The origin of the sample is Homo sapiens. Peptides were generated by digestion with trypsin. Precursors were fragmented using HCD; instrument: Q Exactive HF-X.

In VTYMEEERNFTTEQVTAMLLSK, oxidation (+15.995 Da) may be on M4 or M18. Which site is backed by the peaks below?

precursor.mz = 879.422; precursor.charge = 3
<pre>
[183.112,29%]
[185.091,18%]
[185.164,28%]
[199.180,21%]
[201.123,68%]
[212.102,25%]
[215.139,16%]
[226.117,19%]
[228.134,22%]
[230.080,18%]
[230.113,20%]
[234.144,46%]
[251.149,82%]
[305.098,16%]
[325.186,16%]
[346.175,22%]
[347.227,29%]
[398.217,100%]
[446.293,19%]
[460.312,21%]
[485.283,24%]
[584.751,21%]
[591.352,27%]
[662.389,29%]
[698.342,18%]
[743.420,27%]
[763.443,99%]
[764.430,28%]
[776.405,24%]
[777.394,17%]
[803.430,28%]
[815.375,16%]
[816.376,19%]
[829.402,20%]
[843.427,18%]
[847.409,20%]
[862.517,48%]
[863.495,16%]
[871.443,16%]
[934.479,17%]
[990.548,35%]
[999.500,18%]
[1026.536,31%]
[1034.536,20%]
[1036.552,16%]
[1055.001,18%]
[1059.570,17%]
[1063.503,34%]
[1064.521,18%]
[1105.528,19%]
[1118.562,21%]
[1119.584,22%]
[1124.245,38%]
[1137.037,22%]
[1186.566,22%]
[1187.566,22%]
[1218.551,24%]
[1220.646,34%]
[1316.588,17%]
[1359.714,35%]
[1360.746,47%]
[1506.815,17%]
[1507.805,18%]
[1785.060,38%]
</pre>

The site is M4: VTYM(ox)EEERNFTTEQVTAMLLSK. What is seen for y7 at 763.443, y8 at 862.517 and y9 at 990.548 fits M4 and does not fit M18.

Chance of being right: 0.99
Annotation: {"b2-H2O": 183.112, "b2": 201.123, "y2": 234.144, "b3-H2O": 346.175, "y3": 347.227, "y4": 460.312, "b9++": 584.751, "y5": 591.352, "y6": 662.389, "y7": 763.443, "y8": 862.517, "y16++": 934.479, "y9": 990.548, "y18-NH3++": 1055.001, "y19++": 1137.037, "y20-CH4SO++": 1186.566, "y20++": 1218.551, "y11": 1220.646}